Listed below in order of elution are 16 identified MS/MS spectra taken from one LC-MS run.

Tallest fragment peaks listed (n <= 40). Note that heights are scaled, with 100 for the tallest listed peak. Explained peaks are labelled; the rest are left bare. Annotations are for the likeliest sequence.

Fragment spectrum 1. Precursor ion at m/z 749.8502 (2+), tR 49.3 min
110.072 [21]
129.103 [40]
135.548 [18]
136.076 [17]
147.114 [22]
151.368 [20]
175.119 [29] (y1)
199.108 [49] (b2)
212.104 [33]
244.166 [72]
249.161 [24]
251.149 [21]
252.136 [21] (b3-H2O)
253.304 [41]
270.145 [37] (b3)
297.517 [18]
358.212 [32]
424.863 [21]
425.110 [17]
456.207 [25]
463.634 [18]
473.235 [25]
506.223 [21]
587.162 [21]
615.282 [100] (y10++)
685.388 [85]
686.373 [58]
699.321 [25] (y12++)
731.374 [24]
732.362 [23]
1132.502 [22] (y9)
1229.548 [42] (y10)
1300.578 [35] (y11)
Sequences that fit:
1) TPAPNQDQNTQER | good, 90%
Precursor error: +3.4 ppm; Species: Mus musculus; Precursor neutral mass: 1497.686 Da; Residues whose order the peaks leave open: N5-E12

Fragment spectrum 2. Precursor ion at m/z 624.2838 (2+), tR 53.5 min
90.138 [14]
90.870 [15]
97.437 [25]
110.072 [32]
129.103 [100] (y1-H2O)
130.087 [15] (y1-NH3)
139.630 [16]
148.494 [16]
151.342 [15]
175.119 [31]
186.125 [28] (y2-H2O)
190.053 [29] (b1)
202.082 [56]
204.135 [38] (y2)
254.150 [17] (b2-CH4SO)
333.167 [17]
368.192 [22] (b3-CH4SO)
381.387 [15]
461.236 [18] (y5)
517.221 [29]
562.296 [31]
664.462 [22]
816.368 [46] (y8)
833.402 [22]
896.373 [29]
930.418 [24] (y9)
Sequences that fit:
1) (ac)-M(ox)KNPEEAADGK | firm, 99%
Precursor error: +2.5 ppm; Species: Mus musculus; Precursor neutral mass: 1246.553 Da; Residues whose order the peaks leave open: P4-E6, A7-D9, G10-K11

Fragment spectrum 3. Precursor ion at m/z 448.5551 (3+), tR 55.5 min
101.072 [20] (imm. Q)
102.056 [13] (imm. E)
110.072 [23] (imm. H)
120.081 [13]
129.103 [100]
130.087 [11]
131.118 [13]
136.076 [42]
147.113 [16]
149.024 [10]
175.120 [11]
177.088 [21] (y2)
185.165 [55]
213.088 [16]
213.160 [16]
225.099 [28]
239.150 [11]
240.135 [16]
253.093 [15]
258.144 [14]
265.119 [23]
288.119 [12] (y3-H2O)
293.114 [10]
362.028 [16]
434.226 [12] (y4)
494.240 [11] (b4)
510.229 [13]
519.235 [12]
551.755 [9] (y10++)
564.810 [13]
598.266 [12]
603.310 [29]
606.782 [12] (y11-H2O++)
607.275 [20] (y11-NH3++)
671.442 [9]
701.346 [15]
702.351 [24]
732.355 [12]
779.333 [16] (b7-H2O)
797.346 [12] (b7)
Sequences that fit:
1) IQDHSDTLKETG | good, 90%
Precursor error: +5.2 ppm; Species: Mus musculus; Precursor neutral mass: 1342.643 Da; Residues whose order the peaks leave open: I1-Q2, D3-H4, S5-T7, K9-E10, T11-G12

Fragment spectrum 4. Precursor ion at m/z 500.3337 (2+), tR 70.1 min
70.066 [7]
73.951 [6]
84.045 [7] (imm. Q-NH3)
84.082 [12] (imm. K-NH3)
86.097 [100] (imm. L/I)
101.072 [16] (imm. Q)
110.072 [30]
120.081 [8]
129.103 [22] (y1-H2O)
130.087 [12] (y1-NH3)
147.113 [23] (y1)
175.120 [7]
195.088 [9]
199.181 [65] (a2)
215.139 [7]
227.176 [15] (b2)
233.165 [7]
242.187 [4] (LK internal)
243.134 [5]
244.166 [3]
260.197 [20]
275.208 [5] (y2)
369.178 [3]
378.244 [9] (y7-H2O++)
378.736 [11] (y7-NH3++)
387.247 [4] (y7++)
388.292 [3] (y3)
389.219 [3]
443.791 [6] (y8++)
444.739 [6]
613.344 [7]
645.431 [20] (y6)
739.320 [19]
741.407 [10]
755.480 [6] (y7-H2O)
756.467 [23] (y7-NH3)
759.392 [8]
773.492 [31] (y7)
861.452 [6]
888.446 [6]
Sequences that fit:
1) LIQGSILKK | firm, 99%
Precursor error: +4.0 ppm; Species: Mus musculus; Precursor neutral mass: 998.653 Da; Residues whose order the peaks leave open: G4-I6

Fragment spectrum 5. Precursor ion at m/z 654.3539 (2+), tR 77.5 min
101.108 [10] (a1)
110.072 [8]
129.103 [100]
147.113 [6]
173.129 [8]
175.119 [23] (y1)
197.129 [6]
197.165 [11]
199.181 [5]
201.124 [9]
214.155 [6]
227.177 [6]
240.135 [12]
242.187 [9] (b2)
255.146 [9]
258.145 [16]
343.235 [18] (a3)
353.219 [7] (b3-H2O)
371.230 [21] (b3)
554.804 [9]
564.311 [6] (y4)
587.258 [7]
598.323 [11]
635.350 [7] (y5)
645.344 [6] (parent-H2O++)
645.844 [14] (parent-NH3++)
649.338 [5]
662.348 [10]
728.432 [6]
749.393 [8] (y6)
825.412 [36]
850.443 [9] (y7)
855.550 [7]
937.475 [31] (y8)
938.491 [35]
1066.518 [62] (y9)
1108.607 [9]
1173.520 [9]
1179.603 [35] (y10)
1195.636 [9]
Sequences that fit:
1) KLESTNAFLER | firm, 99%
Precursor error: +3.9 ppm; Species: Mus musculus; Precursor neutral mass: 1306.693 Da; Residues whose order the peaks leave open: F8-E10

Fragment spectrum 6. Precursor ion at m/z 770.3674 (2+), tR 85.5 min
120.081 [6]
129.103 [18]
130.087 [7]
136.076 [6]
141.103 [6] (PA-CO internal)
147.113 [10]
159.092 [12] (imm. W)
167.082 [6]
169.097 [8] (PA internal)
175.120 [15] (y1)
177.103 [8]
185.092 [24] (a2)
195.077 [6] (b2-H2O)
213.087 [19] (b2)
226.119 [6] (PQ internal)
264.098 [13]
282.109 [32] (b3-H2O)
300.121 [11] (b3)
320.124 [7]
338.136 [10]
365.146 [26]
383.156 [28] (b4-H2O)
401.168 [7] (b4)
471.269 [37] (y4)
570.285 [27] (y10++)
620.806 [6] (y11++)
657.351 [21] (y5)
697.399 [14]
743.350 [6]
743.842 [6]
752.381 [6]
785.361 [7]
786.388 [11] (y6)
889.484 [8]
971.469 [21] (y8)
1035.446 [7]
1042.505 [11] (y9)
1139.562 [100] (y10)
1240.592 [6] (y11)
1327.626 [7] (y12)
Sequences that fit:
1) DPSTPAGQEWPQAR | firm, 99%
Precursor error: +5.8 ppm; Precursor neutral mass: 1538.720 Da; Residues whose order the peaks leave open: D1-P2, G7-Q8, P11-A13

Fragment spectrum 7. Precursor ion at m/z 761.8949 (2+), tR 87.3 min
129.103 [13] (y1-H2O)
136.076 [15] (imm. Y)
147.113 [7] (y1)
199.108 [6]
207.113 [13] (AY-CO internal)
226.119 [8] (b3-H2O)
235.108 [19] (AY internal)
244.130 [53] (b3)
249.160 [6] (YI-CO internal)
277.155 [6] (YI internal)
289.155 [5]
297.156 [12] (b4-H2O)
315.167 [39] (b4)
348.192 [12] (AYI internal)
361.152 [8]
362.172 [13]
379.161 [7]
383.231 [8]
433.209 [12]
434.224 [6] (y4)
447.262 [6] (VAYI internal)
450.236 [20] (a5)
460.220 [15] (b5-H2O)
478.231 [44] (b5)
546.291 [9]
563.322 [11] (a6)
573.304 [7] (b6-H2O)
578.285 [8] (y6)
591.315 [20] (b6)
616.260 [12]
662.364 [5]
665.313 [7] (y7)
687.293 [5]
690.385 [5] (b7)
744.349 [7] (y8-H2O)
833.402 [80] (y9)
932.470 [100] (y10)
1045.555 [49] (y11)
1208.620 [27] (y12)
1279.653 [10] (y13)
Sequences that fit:
1) SGVAYIVAPSGSTADK | firm, 99%
Precursor error: +5.1 ppm; Species: Mus musculus; Precursor neutral mass: 1521.775 Da; Residues whose order the peaks leave open: S1-V3, A8-P9, G11-S12, T13-D15

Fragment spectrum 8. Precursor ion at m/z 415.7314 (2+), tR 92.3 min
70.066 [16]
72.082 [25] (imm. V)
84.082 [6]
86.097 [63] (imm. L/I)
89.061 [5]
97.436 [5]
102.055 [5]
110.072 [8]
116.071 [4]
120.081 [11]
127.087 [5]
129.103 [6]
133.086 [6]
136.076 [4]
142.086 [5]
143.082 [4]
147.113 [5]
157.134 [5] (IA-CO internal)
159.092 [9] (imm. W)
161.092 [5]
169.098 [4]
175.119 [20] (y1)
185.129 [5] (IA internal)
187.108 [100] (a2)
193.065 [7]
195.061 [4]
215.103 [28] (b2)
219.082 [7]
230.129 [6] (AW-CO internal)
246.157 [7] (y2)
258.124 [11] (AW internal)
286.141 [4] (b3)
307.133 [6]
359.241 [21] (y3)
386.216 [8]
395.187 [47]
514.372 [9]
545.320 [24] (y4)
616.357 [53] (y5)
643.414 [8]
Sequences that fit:
1) DVAWIAR | firm, 99%
Precursor error: +4.3 ppm; Species: Mus musculus; Precursor neutral mass: 829.448 Da; Residues whose order the peaks leave open: D1-V2

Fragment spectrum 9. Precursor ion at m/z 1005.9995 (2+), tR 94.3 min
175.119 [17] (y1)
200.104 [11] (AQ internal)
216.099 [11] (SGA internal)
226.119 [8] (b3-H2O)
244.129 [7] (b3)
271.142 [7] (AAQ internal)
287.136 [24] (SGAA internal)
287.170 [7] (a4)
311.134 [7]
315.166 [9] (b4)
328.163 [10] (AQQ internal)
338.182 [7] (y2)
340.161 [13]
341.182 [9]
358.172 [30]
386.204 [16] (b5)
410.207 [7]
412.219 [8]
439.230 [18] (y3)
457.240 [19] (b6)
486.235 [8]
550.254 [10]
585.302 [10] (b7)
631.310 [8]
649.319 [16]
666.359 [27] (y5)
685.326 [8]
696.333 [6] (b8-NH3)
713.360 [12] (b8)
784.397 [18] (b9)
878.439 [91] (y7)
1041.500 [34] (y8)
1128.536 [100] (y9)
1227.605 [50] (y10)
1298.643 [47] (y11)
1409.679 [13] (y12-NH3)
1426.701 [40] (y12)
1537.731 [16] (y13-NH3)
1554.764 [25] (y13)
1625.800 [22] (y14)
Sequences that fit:
1) VSGAAAQQAVSYPDNLTYR | firm, 99%
Precursor error: +1.9 ppm; Species: Mus musculus; Precursor neutral mass: 2009.984 Da; Residues whose order the peaks leave open: V1-G3, P13-D14, N15-L16

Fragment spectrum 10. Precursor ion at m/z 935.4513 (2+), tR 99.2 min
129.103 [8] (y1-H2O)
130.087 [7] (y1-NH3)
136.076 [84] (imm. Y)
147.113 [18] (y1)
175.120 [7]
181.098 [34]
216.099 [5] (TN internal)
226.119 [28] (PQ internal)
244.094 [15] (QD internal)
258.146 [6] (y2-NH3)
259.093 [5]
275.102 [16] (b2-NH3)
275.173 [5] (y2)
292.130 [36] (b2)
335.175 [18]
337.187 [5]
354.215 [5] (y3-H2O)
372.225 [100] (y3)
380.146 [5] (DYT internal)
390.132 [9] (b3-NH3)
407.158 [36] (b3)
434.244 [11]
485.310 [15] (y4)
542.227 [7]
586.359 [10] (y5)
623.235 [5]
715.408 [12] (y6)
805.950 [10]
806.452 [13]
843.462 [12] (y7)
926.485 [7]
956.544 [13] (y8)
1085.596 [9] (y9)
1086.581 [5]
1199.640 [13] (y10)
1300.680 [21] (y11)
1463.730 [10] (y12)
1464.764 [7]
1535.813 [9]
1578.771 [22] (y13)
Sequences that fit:
1) YQDYTNELQETLPQK | firm, 99%
Precursor error: +4.7 ppm; Species: Mus musculus; Precursor neutral mass: 1868.888 Da; Residues whose order the peaks leave open: Y1-Q2

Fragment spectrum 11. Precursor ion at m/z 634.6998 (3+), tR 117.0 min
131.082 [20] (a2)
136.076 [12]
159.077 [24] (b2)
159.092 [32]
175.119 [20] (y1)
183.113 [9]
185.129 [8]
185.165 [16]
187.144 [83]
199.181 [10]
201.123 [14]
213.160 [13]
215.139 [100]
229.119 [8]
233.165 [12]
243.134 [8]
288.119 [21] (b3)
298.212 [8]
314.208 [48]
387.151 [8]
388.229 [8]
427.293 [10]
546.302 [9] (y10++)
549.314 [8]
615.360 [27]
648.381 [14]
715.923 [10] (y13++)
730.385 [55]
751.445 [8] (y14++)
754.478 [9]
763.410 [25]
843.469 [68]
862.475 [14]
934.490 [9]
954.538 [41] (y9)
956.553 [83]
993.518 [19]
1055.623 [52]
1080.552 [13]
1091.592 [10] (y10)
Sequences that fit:
1) SAELALLLHPVNPTSALR | good, 90%
Precursor error: +2.2 ppm; Species: Mus musculus; Precursor neutral mass: 1901.078 Da; Residues whose order the peaks leave open: S1-A2, P10-L17

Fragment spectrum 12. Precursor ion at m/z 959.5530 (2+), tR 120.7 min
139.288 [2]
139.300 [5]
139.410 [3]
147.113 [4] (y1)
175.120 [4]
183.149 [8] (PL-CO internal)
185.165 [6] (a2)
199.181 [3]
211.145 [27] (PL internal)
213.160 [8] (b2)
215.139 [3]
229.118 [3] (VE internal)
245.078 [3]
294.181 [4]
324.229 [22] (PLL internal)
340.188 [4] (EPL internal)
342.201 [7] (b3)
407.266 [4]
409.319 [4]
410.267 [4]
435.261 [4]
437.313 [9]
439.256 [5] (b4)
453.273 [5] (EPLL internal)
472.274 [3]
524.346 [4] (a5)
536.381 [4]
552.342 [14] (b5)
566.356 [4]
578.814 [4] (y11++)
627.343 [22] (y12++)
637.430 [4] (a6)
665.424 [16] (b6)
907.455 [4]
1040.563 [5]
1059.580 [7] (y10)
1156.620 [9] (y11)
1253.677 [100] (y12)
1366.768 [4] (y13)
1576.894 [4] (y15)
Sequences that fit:
1) IVEPLLPPPATQISDLSK | good, 90%
Precursor error: +4.8 ppm; Species: Mus musculus; Precursor neutral mass: 1917.091 Da; Residues whose order the peaks leave open: I1-V2, P9-S17

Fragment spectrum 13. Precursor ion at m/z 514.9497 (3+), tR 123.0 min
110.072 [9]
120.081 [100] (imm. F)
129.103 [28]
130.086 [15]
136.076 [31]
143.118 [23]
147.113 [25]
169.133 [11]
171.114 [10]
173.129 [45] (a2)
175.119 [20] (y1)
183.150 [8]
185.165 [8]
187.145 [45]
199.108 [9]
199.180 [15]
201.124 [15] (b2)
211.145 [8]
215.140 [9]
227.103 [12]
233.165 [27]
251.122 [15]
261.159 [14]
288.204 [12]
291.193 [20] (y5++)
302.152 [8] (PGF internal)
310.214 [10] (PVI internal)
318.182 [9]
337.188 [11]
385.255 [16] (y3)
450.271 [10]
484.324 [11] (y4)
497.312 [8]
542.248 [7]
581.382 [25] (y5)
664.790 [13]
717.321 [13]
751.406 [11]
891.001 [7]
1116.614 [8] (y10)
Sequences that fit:
1) SLPEPGFFSPVIPR | good, 90%
Precursor error: +2.0 ppm; Species: Mus musculus; Precursor neutral mass: 1541.827 Da; Residues whose order the peaks leave open: S1-L2, P3-E4, P5-S9, I12-P13

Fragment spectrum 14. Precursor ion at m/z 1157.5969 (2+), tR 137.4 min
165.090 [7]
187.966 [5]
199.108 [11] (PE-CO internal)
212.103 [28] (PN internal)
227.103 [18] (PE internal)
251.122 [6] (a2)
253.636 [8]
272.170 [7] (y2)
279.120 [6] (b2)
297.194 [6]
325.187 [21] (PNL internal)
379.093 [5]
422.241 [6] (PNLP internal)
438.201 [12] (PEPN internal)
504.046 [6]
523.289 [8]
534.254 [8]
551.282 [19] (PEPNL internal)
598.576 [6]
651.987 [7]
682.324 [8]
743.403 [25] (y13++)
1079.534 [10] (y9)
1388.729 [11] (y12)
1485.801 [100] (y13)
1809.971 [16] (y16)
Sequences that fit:
1) FMPEPNLPPLVLYDDTSLPR | good, 90%
Precursor error: +3.3 ppm; Species: Mus musculus; Precursor neutral mass: 2313.179 Da; Residues whose order the peaks leave open: F1-M2, P3-E4, P5-L7, P9-V11, L12-L18, P19-R20

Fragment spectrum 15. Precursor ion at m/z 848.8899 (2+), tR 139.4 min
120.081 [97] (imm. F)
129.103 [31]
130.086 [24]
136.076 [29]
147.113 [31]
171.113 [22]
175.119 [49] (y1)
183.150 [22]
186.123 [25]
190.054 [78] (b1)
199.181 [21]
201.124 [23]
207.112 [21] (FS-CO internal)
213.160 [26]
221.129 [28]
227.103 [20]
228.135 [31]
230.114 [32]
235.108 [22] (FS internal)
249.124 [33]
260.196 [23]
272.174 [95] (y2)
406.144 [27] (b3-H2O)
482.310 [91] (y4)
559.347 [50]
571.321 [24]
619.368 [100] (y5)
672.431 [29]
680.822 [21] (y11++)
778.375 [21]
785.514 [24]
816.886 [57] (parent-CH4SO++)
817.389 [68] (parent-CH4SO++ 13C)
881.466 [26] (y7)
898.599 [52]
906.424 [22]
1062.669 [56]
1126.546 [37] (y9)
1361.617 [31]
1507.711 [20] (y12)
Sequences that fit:
1) (ac)-M(ox)FSFNMFDHPIPR | firm, 99%
Precursor error: +6.8 ppm; Species: Mus musculus; Precursor neutral mass: 1695.765 Da; Residues whose order the peaks leave open: S3-F4, N5-M6, F7-D8, P10-I11

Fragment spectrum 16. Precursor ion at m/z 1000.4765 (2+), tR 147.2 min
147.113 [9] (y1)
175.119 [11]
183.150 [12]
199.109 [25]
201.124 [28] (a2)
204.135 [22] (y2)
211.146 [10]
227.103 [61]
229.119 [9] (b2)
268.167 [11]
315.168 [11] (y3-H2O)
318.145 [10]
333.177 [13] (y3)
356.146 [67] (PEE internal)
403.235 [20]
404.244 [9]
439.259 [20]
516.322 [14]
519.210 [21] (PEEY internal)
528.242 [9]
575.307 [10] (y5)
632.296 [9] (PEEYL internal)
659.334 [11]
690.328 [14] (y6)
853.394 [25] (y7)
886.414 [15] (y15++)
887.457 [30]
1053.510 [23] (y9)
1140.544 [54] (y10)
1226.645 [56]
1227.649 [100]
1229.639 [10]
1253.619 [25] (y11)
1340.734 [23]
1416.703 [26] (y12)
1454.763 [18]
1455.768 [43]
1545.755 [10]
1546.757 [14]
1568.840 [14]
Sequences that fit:
1) DLPEEYLSSIYDEIEGK | firm, 99%
Precursor error: +3.7 ppm; Species: Mus musculus; Precursor neutral mass: 1998.938 Da; Residues whose order the peaks leave open: D1-L2, P3-E5, S9-I10, E13-I14

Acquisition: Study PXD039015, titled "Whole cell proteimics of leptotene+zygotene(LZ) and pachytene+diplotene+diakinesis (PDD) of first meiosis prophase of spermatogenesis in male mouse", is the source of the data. The specimen is from Mus musculus. Proteins were digested with trypsin. Fragment spectra were generated by HCD and measured on Q Exactive Plus.